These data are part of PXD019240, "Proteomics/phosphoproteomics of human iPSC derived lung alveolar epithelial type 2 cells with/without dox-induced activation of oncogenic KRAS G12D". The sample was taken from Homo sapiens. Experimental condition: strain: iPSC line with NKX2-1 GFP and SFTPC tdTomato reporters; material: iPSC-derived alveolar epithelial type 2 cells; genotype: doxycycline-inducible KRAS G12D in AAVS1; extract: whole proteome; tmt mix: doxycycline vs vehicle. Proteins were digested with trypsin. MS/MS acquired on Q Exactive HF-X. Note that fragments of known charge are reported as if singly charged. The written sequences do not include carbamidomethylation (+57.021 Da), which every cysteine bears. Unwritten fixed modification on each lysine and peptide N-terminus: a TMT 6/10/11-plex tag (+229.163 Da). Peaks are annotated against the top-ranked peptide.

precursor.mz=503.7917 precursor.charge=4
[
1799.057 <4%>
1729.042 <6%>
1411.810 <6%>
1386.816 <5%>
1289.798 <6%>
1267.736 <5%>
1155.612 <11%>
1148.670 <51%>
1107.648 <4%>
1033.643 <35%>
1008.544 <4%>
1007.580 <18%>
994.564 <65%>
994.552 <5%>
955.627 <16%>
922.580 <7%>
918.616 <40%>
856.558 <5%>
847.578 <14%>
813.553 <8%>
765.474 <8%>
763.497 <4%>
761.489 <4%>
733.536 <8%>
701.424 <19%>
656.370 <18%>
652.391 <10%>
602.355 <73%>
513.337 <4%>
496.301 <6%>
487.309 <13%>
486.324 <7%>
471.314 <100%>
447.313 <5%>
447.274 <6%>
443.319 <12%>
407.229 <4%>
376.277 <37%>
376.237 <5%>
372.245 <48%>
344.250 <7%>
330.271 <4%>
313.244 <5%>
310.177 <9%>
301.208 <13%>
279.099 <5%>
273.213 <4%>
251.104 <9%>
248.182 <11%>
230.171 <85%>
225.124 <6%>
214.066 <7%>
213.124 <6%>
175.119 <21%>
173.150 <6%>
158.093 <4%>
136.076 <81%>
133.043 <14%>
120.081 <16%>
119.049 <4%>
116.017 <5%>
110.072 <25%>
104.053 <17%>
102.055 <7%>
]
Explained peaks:
m/z 376.277: y(1)
m/z 733.536: y(2)
m/z 847.578: y(3)
m/z 918.616: y(4)
m/z 1033.643: y(5)
m/z 1148.670: y(6)
m/z 656.370: y(7)^2
m/z 301.208: b(1)
m/z 372.245: b(2)
m/z 471.314: b(3)
m/z 602.355: b(4)
m/z 701.424: b(5)
m/z 273.213: a(1)
m/z 344.250: a(2)
m/z 443.319: a(3)
m/z 251.104: int(YD-CO)
m/z 279.099: int(YD)
m/z 104.053: imm. M
m/z 136.076: imm. Y
m/z 230.171: tag ion
Leading candidate: AAVMVYDDANKK
Certainty: 99%
Other candidates: none
Precursor error: -0.2 ppm
Explained intensity: 63%
Bond coverage: 11 of 11
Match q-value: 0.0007
Protein's organism: Homo sapiens
Precursor neutral mass: 2011.138 Da